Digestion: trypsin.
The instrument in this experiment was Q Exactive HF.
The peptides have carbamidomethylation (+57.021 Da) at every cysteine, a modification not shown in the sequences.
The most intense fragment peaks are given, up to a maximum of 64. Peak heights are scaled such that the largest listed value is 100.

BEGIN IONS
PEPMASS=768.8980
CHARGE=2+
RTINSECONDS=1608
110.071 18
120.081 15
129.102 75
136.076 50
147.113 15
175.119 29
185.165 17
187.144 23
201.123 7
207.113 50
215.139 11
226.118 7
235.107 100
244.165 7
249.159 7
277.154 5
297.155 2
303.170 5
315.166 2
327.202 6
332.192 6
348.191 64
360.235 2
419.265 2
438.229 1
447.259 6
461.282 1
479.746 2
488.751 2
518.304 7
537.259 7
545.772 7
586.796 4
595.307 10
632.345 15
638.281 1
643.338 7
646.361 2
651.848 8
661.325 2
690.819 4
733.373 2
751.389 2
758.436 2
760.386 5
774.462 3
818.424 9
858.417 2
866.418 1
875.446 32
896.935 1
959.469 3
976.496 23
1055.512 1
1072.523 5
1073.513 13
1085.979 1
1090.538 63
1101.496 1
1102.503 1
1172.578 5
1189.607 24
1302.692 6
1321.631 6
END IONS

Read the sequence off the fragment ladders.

Precursor neutral mass is 1535.781 Da (m/z 768.8980, charge state 2+).

The y ions, taken from the C-terminus, build up from water plus a proton (19.018):
y1 175.119: +156.101 = R
y3 360.235: +185.116 = tentatively G + K, order unknown
y4 461.282: +101.047 = T
y5 518.304: +57.022 = G
y6 632.345: +114.041 = N
y7 818.424: +186.079 = W
y8 875.446: +57.022 = G
y9 976.496: +101.050 = T
y10 1090.538: +114.042 = N
y11 1189.607: +99.069 = V
y12 1302.692: +113.085 = L/I
Delta mass, final y ion to intact peptide (MH+): 234.10 = tentatively A + Y, or F + S, or H + P, order unknown

b series, read from the N-terminus, starting from a proton (1.007):
b2 235.107: +234.100 = tentatively A + Y, or F + S, or H + P, order unknown
b3 348.191: +113.084 = L/I
b4 447.259: +99.068 = V

Putting the steps together: [234.100]LVNTGWNGT[185.116]R. This is not a full sequence. Any L could be I.

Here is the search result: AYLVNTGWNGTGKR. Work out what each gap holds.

The gap of 234.100 is AY, calculated 234.100.
The gap of 185.116 is GK, calculated 185.116.
Whole peptide: calculated 1535.784 Da, measured 1535.781.

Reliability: very strong
Ion assignments: 235.11 -> b2, 348.19 -> b3, 1090.54 -> y10, 136.08 -> imm(Y), 207.11 -> a2, 875.45 -> y8, 175.12 -> y1, 1189.61 -> y11, 976.50 -> y9, 632.35 -> y6, 1073.51 -> y10-NH3, 595.31 -> y11²⁺, 818.42 -> y7, 651.85 -> y12²⁺, 545.77 -> y10²⁺, 537.26 -> y10-NH3²⁺, 643.34 -> y12-NH3²⁺, 518.30 -> y5, 249.16 -> int YL-CO, 1302.69 -> y12, 327.20 -> int LVN, 447.26 -> b4, 760.39 -> p-NH3²⁺, 1172.58 -> y11-NH3, 277.15 -> int YL, 1072.52 -> y10-H2O, 586.80 -> y11-NH3²⁺, 959.47 -> y9-NH3, 315.17 -> int VNT, 419.27 -> a4, 488.75 -> y9²⁺, 297.16 -> int VNT-H2O, 360.24 -> y3, 858.42 -> y8-NH3, 479.75 -> y9-H2O²⁺, 733.37 -> y13²⁺, 461.28 -> y4, 438.23 -> y8²⁺